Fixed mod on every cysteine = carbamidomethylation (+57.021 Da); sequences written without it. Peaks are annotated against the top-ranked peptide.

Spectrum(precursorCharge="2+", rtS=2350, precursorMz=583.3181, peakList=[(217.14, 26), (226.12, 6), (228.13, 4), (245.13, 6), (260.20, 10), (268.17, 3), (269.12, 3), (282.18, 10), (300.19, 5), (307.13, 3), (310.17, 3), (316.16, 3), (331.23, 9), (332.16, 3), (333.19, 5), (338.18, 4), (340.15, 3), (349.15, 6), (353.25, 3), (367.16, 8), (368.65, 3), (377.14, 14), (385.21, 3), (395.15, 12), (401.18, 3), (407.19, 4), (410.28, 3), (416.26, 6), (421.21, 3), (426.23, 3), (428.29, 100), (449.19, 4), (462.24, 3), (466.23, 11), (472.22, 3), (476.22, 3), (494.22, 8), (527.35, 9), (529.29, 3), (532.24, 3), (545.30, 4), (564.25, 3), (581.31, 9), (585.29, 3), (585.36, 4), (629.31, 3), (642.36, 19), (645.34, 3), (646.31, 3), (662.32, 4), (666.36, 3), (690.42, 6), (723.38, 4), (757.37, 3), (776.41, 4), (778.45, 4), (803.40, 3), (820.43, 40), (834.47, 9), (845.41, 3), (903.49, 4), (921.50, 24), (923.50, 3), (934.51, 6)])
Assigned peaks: 217.14 -> a2; 245.13 -> b2; 260.20 -> y2; 282.18 -> internal PAL; 331.23 -> y3; 332.16 -> b3; 395.15 -> internal SGSY; 407.19 -> internal GSYV; 410.28 -> y4-H2O; 428.29 -> y4; 476.22 -> b5; 527.35 -> y5; 690.42 -> y6; 834.47 -> y8; 903.49 -> y9-H2O; 921.50 -> y9
Best hit: MISGSYVPALK - firm, 99%
PTMs: none; Calculated mass: 1164.6213 Da; Error: +0.3 ppm

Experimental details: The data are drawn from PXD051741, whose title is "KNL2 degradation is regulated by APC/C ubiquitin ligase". The sample originates from Arabidopsis thaliana. Sample conditions: extract: IgG bead affinity purification, in-gel tryptic digest. Proteins were proteolysed with trypsin. The peptides were measured on maXis.